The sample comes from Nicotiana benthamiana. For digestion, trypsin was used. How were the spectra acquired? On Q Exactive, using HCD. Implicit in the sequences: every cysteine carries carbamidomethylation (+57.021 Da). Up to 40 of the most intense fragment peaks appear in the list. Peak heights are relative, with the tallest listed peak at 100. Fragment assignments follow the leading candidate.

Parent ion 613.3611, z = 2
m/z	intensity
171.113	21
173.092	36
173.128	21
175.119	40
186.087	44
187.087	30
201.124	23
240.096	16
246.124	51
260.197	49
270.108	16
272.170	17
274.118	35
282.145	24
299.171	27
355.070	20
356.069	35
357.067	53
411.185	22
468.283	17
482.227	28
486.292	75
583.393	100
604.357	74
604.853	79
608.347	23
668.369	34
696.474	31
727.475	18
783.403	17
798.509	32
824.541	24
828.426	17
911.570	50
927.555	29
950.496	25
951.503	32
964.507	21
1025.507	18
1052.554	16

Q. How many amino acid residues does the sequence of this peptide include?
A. Its length is 11 residues.

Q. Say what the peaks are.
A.
260.20  y2 +LK
486.29  y4 +PE
727.48  y6 +LK
798.51  y7 +A
927.56  y8 +E
186.09  b2 +QG
299.17  b3 +L
468.28  y4-18
282.15  b3-17
411.19  b4-17
482.23  b5-17
604.36  p-18(2+)
604.85  p-17(2+)

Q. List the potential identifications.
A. QGLEALKPELK
Confidence in the match: 0.99

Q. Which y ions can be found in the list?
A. y2, y4, y6, y7 and y8.

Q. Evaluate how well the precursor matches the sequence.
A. Calculated m/z: 613.3612; error: -0.1 ppm.

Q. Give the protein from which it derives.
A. Malate dehydrogenase (LOC104212592, A0A1U7VD24, Nicotiana sylvestris), residues 318 to 328 (shared; other genes: 3).

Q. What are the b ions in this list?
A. b2 and b3.